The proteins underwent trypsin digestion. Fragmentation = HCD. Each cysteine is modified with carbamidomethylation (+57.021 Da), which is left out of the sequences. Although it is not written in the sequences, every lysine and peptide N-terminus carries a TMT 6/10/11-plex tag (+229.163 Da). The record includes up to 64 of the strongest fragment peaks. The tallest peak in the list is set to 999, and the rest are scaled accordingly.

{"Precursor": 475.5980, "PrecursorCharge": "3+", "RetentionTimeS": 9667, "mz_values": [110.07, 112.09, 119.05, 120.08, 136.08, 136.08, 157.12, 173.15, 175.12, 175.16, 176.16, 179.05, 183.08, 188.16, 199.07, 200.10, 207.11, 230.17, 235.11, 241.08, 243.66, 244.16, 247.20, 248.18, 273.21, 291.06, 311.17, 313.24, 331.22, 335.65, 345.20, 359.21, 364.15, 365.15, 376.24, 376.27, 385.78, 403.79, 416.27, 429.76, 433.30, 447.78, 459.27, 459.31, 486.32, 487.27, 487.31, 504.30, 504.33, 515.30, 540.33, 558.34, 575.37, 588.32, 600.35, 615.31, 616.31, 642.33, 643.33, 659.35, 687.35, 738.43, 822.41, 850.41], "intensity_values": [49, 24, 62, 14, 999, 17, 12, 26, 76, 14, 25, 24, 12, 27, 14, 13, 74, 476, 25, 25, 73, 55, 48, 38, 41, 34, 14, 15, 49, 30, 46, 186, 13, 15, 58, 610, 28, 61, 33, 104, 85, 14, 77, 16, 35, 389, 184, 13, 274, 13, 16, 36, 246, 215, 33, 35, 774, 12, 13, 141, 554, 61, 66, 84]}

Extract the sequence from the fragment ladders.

Converting the precursor at m/z 475.5980 (3+) to neutral mass gives 1423.772 Da.

Stepping through the y ions from the C-terminus, beginning from water plus a proton (19.018):
y1 376.27: +357.25 = K(+229.16)
y2 504.33: +128.06 = Q
y3 575.37: +71.04 = A
y4 738.43: +163.06 = Y
The whole peptide (MH+) lies 686.35 above the last y ion, matching a gap of unknown composition

In the b series, reading runs from the N-terminus and begins at a proton (1.007):
b1 359.21: +358.20 = E with the terminal +229.16
b2 487.27: +128.06 = Q
b3 616.31: +129.04 = E
b4 687.35: +71.04 = A
b5 850.41: +163.06 = Y
MH+ - H2O - last b ion: 556.36 = a gap of unknown composition

Peptide matched to the spectrum: EQEAYAQK, computed mass 1423.771 Da.

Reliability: 99%
Fragment matches: [(136.08, "Imm-Y"), (200.10, "int AQ"), (207.11, "int AY-CO"), (230.17, "tag ion"), (235.11, "int AY"), (244.16, "y2-NH3^2"), (331.22, "a1"), (359.21, "b1"), (364.15, "int EAY"), (376.27, "y1"), (459.27, "a2"), (486.32, "y2-H2O"), (487.27, "b2"), (487.31, "y2-NH3"), (504.33, "y2"), (558.34, "y3-NH3"), (575.37, "y3"), (588.32, "a3"), (616.31, "b3"), (659.35, "a4"), (687.35, "b4"), (738.43, "y4"), (822.41, "a5"), (850.41, "b5")]